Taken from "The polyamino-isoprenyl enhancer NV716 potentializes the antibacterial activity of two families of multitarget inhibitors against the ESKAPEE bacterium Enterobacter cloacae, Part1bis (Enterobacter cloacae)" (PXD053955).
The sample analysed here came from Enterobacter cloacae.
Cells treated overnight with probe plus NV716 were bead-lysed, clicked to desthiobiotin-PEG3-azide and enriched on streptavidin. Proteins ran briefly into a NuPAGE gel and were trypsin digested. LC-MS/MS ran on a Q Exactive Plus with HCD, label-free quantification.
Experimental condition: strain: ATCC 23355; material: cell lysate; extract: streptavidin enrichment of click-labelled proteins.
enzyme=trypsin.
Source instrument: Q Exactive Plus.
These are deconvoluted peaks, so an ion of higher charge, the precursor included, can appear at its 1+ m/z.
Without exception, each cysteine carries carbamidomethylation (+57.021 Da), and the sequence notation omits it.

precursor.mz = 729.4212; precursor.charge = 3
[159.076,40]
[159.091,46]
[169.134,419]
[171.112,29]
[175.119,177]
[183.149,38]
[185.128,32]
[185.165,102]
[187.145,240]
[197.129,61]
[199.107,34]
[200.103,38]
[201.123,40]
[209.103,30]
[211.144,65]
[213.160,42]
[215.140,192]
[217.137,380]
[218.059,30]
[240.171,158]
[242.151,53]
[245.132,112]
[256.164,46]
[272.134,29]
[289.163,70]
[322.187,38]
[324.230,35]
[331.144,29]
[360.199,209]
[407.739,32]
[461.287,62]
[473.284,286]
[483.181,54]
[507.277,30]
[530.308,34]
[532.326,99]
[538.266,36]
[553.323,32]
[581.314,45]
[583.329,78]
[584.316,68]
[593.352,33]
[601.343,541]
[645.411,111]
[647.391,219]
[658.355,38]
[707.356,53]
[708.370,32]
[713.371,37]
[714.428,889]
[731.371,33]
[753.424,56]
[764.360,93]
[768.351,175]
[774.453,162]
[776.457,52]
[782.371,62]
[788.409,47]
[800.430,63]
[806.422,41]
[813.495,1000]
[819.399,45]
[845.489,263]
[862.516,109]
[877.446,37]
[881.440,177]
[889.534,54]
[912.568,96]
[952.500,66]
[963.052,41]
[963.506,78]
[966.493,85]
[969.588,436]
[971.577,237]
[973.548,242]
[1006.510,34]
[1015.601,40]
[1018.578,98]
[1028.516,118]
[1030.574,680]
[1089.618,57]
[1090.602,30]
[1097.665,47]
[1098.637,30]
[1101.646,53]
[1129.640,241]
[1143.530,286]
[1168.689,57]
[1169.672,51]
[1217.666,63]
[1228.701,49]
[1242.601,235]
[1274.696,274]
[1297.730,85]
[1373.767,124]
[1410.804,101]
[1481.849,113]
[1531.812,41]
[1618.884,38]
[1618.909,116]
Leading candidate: LMPLIHALEAQGVVIQLANR
Probability correct: 99%
Alternative assignments: none
Mods: none | Precursor error: +0.6 ppm | Matched intensity: 53% | Backbone bonds with an ion: 16 of 19 | Observed mass: 2185.242 Da
Peak annotations:
813.495 → y7
714.428 → y6
601.343 → y5
969.588 → y9
217.137 → a2
473.284 → y4
1274.696 → b12
971.577 → y18 2+
360.199 → y3
175.119 → y1
1373.767 → b13
1618.909 → y15
1481.849 → y14
245.132 → b2
645.411 → PLIHAL internal
185.165 → VI-CO internal
1410.804 → y13
532.326 → PLIHA internal
1018.578 → b9
912.568 → y8
1297.730 → y12
289.163 → y2
584.316 → y5-NH3
211.144 → PL internal
1217.666 → b11
461.287 → PLIH internal
1089.618 → b10
1168.689 → y11
889.534 → b8
242.151 → IQ internal
776.457 → b7
256.164 → GVV internal
213.160 → VI internal
963.052 → y18-NH3 2+
200.103 → AQ internal
183.149 → PL-CO internal
322.187 → IHA internal
324.230 → PLI internal
185.128 → AL internal
209.103 → HA internal
272.134 → y2-NH3